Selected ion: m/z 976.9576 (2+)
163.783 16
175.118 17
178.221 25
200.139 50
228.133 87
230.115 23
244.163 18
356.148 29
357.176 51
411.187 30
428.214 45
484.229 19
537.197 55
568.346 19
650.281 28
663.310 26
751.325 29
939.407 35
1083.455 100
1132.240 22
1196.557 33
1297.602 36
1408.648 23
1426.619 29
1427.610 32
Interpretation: NLEAVETLGSTSTIC[+57.0215]S[+27.9949]DK - 90%
Modifications: carbamidomethylation on C15 and formylation on S16
Elemental formula: C79H133N21O34S
Calculated monoisotopic mass: 1951.9045 Da
Precursor mass error: -1.9 ppm
Explained intensity: 73%
Cleavages seen: 11 of 17
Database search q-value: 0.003
Precursor neutral mass: 1951.901 Da
Order not shown by the fragments: N1-L2, G9-S10, T11-S12, C15-K18
Fragment ions: 200.139: a2 | 228.133: b2 | 357.176: b3 | 411.187: b4-NH3 | 428.214: b4 | 537.197: y4 | 650.281: y5 | 751.325: y6 | 939.407: y8 | 1083.455: y10 | 1196.557: y11 | 1297.602: y12 | 1426.619: y13 | 1427.610: y13 M+1

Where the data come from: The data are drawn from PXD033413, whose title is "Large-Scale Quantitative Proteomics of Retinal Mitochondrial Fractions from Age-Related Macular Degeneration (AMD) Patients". The sample under study is from Homo sapiens. Experimental condition: material: retinal pigment epithelium, organelle-enriched fraction; clinical group: no AMD (Minnesota Grading System stage 1). Digested with trypsin. MS/MS acquired on Orbitrap Fusion Lumos.